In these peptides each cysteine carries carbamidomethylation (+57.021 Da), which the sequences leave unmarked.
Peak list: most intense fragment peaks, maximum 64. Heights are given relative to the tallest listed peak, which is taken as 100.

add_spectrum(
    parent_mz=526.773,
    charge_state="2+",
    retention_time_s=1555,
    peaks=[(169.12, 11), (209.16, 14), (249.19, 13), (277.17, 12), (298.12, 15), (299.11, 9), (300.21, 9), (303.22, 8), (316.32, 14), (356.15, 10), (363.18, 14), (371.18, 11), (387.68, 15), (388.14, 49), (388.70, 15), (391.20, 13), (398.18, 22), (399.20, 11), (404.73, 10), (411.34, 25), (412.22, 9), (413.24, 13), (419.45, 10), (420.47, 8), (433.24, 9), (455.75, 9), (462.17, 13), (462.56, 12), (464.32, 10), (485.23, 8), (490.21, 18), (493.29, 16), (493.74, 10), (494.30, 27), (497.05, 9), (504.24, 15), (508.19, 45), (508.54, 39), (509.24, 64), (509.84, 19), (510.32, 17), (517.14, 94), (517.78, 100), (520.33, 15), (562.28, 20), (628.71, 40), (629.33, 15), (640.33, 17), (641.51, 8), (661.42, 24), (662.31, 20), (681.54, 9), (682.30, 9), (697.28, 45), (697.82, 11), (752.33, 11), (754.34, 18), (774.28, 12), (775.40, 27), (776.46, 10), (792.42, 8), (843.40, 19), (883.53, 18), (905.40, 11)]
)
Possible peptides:
  EFTVNALMK (85%)
  something unlisted (15%)
PTMs: none | Elemental formula: C47H77N11O14S | Calculated monoisotopic mass: 1051.5372 Da | Protein: AP-1 complex subunit gamma (AB1Y20_000295, A0AB34K4Y2) | Protein positions: 522-530 | Species: Prymnesium parvum | Precursor neutral mass: 1051.531 Da | Residues the ladder does not order: E1-F2, T3-A6, M8-K9
Peak labels:
249.19 → a2
277.17 → b2
391.20 → y3
462.17 → y4 or y8++
517.78 → p-H2O++
775.40 → b7

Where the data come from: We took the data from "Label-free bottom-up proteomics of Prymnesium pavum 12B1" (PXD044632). Organism: Prymnesium parvum. The protease here was trypsin. The measurements used Orbitrap Fusion as the mass spectrometer and CID for fragmentation. MS2 resolution: low (0.5 m/z tolerance).